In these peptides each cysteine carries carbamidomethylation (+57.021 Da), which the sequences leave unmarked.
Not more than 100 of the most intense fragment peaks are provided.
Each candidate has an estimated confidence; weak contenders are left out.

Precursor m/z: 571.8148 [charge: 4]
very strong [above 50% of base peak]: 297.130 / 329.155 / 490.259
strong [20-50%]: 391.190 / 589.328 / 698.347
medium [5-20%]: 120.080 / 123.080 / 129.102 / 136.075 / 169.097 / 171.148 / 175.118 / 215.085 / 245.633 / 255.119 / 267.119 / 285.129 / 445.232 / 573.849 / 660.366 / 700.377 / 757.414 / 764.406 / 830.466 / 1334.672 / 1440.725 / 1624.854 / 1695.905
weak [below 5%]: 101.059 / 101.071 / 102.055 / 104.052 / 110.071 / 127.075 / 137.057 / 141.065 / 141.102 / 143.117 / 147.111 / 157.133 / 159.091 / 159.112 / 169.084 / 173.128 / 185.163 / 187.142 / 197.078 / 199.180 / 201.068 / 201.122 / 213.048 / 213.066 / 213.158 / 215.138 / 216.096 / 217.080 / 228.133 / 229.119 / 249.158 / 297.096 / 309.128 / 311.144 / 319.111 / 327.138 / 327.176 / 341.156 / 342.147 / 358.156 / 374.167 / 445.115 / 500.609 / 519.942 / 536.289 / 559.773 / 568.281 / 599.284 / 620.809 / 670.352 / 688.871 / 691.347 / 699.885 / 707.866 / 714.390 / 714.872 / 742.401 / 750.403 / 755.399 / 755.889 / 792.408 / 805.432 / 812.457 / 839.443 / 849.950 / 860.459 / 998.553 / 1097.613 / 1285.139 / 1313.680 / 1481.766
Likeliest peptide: TPGYIKFVPPSPWPKVNQTK (confidence 70%)
Fragment matches: y1 (147.111), y4 (490.259), y4^2+ (245.633), y5 (589.328), y9 (1097.613), y14 (1624.854), b6 (660.366), b15 (1695.905), y1-18 (129.102), b15-18^2+ (839.443), a3 (228.133), imm(Q) (101.071), imm(F) (120.080), imm(Y) (136.075), imm(W) (159.091)

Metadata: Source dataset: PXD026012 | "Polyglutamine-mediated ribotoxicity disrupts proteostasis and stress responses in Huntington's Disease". Organisms in this study: Homo sapiens and Mus musculus. Experimental condition: method: HCD, Orbitrap MS/MS peak list (MaxQuant). Digestion: trypsin. Fragment m/z values are singly charged equivalents where a charge could be assigned, and as recorded otherwise.